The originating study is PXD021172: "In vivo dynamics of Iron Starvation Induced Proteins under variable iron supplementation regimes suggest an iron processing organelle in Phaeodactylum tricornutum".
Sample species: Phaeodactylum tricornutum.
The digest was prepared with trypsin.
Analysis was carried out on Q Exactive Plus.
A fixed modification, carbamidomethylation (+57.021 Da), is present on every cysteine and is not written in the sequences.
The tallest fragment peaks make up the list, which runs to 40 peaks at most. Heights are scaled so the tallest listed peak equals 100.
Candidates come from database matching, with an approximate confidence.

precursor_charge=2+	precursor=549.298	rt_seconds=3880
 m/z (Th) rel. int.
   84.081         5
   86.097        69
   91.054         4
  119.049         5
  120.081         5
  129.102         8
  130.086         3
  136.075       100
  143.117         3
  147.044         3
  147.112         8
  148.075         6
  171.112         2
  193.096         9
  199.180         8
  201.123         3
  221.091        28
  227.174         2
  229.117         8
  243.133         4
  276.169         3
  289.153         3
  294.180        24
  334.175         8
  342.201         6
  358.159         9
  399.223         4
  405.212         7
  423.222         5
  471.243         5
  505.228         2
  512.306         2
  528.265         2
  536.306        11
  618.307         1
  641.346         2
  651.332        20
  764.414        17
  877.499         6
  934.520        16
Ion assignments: 147.112 [y1 +K]; 294.180 [y2 +F]; 423.222 [y3 +E]; 536.306 [y4 +L]; 651.332 [y5 +D]; 764.414 [y6 +I]; 877.499 [y7 +L]; 934.520 [y8 +G]; 221.091 [b2 +YG]; 334.175 [b3 +L]; 129.102 [y1-H2O]; 130.086 [y1-NH3]; 276.169 [y2-H2O]; 405.212 [y3-H2O]; 193.096 [a2]; 143.117 [int GL-CO]; 171.112 [int GL]; 199.180 [int LI-CO]; 201.123 [int ID-CO]; 227.174 [int LI]; 229.117 [int ID]; 243.133 [int LE]; 342.201 [int LID]; 358.159 [int DLE]; 399.223 [int GLID]; 471.243 [int IDLE]; 505.228 [int DLEF]; 84.081 [immonium K-NH3]; 86.097 [immonium L/I]; 120.081 [immonium F]; 136.075 [immonium Y]
Suggested sequence: YGLIDLEFK
Posterior probability: 0.99
Mods: none; Monoisotopic mass: 1096.5805 Da; Intensity explained: 94%; Organism: Phaeodactylum tricornutum; Observed mass: 1096.581 Da